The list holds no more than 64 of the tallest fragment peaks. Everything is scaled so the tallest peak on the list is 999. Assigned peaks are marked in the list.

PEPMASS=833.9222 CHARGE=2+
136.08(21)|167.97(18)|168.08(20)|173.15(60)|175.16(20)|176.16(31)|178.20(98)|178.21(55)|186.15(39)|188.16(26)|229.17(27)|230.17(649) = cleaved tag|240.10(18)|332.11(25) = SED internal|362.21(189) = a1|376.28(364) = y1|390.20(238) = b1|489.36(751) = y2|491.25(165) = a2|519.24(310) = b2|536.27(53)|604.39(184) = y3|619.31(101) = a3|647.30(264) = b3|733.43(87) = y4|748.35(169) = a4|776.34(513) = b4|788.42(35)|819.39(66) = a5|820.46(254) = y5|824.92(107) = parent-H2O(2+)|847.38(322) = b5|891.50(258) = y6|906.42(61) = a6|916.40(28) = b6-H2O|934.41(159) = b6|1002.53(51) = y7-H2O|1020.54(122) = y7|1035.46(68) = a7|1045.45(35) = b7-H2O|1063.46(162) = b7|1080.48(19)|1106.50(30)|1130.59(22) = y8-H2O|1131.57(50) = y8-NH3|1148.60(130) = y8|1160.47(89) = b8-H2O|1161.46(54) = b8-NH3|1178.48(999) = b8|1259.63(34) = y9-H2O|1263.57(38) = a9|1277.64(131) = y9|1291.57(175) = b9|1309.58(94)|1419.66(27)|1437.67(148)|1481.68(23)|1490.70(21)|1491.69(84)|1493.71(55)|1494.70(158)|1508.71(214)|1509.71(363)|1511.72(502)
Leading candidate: (tmt)-C(cam)EQEASEDLK(tmt)
Confidence: near certain, 99%
Formula: C63[13C]8H117N15[15N]2O26S | Calculated mass: 1665.8285 Da | Error: +0.8 ppm | Bond coverage: 9 of 9 | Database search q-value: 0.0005 | Measured neutral mass: 1665.830 Da | Residues whose order the peaks leave open: none

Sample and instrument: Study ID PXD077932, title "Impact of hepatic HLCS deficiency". Organism(s): Mus musculus. Conditions of this sample: run type: fraction series; material: liver; genotype: Hlcs floxed; time: 24 h fasted; tmt mix: eGFP-injected control and iCre-injected Hlcs liver knockout; fraction: 5. For digestion, trypsin was used. Tandem mass spectra were obtained on Orbitrap Fusion Lumos by means of HCD fragmentation.